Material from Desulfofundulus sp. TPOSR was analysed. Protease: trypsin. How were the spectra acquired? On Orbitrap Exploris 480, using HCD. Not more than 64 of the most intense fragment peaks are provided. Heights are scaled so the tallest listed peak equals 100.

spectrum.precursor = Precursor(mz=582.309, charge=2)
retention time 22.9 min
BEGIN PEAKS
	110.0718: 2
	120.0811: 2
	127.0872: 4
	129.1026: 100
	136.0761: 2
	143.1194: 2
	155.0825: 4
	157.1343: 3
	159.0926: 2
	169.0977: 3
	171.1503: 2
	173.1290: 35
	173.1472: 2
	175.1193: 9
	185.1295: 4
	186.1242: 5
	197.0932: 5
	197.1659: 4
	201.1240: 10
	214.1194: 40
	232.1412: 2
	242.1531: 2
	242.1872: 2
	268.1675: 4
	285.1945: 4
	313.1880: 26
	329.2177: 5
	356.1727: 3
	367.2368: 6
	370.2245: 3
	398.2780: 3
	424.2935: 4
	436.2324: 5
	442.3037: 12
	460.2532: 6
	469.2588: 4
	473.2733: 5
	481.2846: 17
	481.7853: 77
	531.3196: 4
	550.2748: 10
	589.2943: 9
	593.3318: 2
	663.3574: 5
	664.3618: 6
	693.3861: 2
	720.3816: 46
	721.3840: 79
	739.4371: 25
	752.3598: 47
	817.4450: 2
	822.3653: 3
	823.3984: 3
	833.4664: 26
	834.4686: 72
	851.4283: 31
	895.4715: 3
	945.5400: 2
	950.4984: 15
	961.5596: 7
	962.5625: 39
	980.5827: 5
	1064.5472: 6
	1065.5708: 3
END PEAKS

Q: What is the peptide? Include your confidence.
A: VNVVYEAVDR
Match confidence: 99%

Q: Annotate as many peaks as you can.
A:
imm Y 136.0761
y1 175.1193
a2 186.1242
b2-NH3 197.0932
b2 214.1194
a3 285.1945
b3 313.1880
y4 460.2532
y5 589.2943
y6 752.3598
y7 851.4283
y8 950.4984
y9 1064.5472
Looks chimeric with: TVKIGINGFGR (2+, m/z 581.34): b2 201.1240, y2 232.1412, b3 329.2177, y4 436.2324, b4 442.3037, y5 550.2748, y6 663.3574, y7 720.3816, y8 833.4664, y9 961.5596